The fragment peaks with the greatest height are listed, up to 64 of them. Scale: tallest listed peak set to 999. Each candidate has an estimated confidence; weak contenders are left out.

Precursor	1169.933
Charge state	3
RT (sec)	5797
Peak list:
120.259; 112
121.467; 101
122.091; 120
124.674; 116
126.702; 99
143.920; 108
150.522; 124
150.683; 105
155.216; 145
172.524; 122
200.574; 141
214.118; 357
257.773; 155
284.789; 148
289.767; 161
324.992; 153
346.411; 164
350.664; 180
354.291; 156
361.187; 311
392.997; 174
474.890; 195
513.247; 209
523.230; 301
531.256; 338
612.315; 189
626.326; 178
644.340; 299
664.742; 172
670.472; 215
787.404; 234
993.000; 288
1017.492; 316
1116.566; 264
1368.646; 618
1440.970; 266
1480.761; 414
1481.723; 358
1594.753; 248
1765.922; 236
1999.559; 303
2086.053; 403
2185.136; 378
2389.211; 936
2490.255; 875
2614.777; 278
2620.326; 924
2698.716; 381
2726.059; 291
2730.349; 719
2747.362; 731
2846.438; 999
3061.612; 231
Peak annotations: 2846.438: y25, 2389.211: y21, 2490.255: y22, 2747.362: y24, 2730.349: y24-NH3, 1368.646: y11, 2086.053: y18, 2185.136: y19, 1481.723: y12, 214.118: b2, 531.256: b5-H2O, 1017.492: y8, 361.187: b3, 644.340: b6-H2O, 993.000: y17^2, 1116.566: y9, 787.404: y6
Peptide call: VNFSTIVQETGFVTGYIAVLHDVTEQQQVER
Certainty: 90%
Next best: none
Mods: none
Elemental formula: C156H243N41O51
Calculated monoisotopic mass: 3506.7682 Da
Cleavages seen: 14 of 30
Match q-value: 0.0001

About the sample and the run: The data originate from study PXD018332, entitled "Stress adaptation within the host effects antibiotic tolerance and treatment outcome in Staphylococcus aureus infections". The biological material was derived from Staphylococcus aureus. Insoluble protein fraction digested with trypsin by microwave-assisted digestion (60°C, 30 min), dried, dissolved in 0.1% formic acid; nanoAcquity UPLC coupled to Q Exactive, HCD fragmentation. Sample details: extract: insoluble protein fraction, trypsin digest. Enzyme used for proteolysis: trypsin. The instrument was Q Exactive.